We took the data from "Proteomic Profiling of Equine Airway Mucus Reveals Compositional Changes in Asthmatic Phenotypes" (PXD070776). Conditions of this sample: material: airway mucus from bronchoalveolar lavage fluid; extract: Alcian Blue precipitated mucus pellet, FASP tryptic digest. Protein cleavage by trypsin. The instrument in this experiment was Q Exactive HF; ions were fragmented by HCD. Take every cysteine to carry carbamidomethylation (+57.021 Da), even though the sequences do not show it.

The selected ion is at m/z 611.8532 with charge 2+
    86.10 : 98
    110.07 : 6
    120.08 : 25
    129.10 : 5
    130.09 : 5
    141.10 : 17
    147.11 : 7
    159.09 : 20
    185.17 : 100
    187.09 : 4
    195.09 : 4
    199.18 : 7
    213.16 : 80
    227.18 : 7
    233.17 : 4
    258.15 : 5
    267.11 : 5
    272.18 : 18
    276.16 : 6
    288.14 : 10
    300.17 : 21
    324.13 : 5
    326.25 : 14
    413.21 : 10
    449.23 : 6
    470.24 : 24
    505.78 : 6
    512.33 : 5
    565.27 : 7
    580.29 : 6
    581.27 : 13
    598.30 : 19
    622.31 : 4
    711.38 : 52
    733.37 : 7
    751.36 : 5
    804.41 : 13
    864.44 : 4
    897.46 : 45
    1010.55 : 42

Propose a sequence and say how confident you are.
- LVLWLQGHEK 99%

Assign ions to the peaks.
185.17: a2
86.10: immonium L/I
213.16: b2
711.38: y6
897.46: y7
1010.55: y8
470.24: y4
300.17: int LW
159.09: immonium W
598.30: y5
272.18: int LW-CO
326.25: b3
581.27: y5-NH3
147.11: y1
276.16: y2
110.07: immonium H
505.78: y8(2+)
580.29: y5-H2O
449.23: y7(2+)
129.10: y1-H2O
258.15: y2-H2O
130.09: y1-NH3
267.11: int HE
324.13: int GHE
512.33: b4
195.09: int GH